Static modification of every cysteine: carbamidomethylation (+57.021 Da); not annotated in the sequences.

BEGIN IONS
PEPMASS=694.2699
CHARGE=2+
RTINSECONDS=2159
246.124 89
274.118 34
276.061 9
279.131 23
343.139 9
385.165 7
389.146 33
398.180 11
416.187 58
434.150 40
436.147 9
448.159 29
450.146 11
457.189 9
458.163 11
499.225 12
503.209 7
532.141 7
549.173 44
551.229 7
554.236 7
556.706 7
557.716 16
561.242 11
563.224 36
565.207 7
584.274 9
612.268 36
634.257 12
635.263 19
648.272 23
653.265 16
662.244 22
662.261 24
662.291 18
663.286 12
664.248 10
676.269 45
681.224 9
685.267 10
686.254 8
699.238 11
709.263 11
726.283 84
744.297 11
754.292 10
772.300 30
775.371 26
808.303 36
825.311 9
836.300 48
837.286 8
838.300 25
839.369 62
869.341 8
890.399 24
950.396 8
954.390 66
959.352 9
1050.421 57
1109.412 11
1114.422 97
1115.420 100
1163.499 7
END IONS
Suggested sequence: CLCDLYM(ox)HPY
ID confidence: 99%
Mods: oxidation on M7 | Elemental formula: C60H86N14O18S3 | Monoisotopic mass: 1386.5407 Da | Mass error: -11.1 ppm | Intensity explained: 66% | Backbone bonds with an ion: 7 of 9 | Stretches of unproven order: C1-L2, P9-Y10
Labelled peaks: [(246.124, "a2"), (274.118, "b2"), (276.061, "internal CD"), (279.131, "y2"), (389.146, "internal LCD"), (398.180, "y3-H2O"), (416.187, "y3"), (434.150, "b3"), (448.159, "internal YM(ox)H"), (499.225, "y4-CH4SO"), (549.173, "b4"), (557.716, "y8++"), (561.242, "internal LYM(ox)H"), (563.224, "y4"), (662.261, "b5"), (662.291, "y5-CH4SO"), (685.267, "prec-H2O++"), (726.283, "y5"), (775.371, "y6-CH4SO"), (825.311, "b6"), (839.369, "y6"), (890.399, "y7-CH4SO"), (954.390, "y7"), (1050.421, "y8-CH4SO"), (1109.412, "b8"), (1114.422, "y8"), (1115.420, "y8 M+1")]

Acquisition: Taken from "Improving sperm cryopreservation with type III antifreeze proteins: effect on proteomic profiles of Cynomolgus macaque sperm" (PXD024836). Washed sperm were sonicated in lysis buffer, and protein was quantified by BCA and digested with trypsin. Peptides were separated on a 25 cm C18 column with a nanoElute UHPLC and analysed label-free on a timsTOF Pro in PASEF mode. Recorded for this sample: organism: Macaca fascicularis; material: sperm. Protein cleavage by trypsin. The mass spectrometer was timsTOF Pro.